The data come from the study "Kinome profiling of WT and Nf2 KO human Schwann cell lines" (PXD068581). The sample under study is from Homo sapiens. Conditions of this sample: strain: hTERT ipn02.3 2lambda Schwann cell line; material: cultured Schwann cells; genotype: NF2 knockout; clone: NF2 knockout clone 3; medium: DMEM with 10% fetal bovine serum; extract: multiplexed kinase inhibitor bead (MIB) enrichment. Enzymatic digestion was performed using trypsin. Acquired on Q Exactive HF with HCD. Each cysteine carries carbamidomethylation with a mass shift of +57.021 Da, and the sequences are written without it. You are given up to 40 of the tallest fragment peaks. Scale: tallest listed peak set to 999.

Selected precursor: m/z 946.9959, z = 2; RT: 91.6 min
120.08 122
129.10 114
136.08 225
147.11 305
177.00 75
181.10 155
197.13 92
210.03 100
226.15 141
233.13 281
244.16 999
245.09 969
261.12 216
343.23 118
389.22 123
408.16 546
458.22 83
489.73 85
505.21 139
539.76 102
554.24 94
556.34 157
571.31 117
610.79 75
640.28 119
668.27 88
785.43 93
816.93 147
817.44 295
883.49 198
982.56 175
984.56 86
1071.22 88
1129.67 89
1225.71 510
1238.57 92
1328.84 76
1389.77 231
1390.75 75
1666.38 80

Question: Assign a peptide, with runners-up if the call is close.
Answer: PYPM[Oxidation]YPATTSLVNVVPK (99%)

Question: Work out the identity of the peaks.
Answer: y1 = 147.11, y2 = 244.16, y3 = 343.23, y5 = 556.34, y12 = 1225.71, y15++ = 816.93, b2 = 261.12, b4 = 505.21, b5 = 668.27, b11 = 1238.57, y1-H2O = 129.10, y2-H2O = 226.15, a2 = 233.13, a5 = 640.28, internal-VP = 197.13, internal-PM[Oxidation] = 245.09, internal-YPM[Oxidation] = 408.16, internal-PATTS = 458.22, internal-PATTSL = 571.31, Imm-Y = 136.08

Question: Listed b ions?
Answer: b2, b4, b5 and b11.

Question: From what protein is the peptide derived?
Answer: Cyclin-dependent kinase 5 (CDK5, Q00535), residues 238 to 254.

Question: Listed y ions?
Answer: y1, y2, y3, y5, y12 and y15.

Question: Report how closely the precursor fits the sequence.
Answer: The theoretical m/z is 946.9950, which gives an error of +1.0 ppm.